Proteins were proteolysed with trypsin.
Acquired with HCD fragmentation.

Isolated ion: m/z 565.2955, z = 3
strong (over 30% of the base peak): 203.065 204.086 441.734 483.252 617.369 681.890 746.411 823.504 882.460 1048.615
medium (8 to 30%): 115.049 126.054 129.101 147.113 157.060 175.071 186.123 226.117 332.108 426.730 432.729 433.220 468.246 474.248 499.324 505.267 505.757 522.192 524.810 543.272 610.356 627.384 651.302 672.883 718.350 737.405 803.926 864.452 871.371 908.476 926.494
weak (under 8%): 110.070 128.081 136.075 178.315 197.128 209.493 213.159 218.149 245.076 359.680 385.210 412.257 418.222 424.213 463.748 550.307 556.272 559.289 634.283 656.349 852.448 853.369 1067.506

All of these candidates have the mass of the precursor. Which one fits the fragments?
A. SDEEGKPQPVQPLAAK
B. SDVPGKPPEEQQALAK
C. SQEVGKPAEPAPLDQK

Candidate A, SDEEGKPQPVQPLAAK. Match counts for b and y ions: 16 for A, 5 for B and 2 for C.

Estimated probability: 0.99
Peak assignments: 746.411 y14^2 | 203.065 b2 | 681.890 y13^2 | 617.369 y12^2 | 823.504 y8 | 1048.615 y10 | 499.324 y5 | 737.405 y14-H2O^2 | 175.071 a2 | 524.810 y10^2 | 129.101 y1-H2O | 627.384 y6 | 672.883 y13-H2O^2 | 186.123 internal GK | 803.926 y15^2 | 226.117 internal PQ | 610.356 y6-NH3 | 332.108 b3 | 871.371 b8 | 147.113 y1 | 412.257 y8^2 | 245.076 internal DE | 559.289 p-H2O^3 | 1067.506 b10 | 218.149 y2 | 853.369 b8-H2O | 197.128 internal PV